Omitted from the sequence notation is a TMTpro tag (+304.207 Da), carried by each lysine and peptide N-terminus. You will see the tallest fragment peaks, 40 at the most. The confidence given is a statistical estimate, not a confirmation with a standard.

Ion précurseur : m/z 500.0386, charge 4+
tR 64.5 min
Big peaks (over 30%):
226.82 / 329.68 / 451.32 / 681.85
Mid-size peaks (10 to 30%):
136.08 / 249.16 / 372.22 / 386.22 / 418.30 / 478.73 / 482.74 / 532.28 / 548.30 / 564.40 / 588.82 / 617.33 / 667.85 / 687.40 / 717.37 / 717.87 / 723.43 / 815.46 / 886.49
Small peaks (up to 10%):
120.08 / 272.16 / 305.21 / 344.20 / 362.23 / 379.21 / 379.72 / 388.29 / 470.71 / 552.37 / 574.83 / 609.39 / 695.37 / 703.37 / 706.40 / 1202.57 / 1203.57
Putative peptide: MQREDVLGEALK (very strong)
Modifications: only the fixed ones
Molecular formula: C74[13C]14H151N19[15N]4O26S
Error: -1.0 ppm
Bond coverage: 7 of 11
Neutral mass: 1996.125 Da
Identified fragments: {"305.21": "intact tag", "451.32": "y1", "482.74": "b5++", "532.28": "b6++", "564.40": "y2", "588.82": "b7++", "617.33": "b8++", "681.85": "b9++", "717.37": "b10++", "717.87": "b10++ 13C"}

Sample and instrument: The digesting enzyme was trypsin. Instrument used: Orbitrap Fusion Lumos.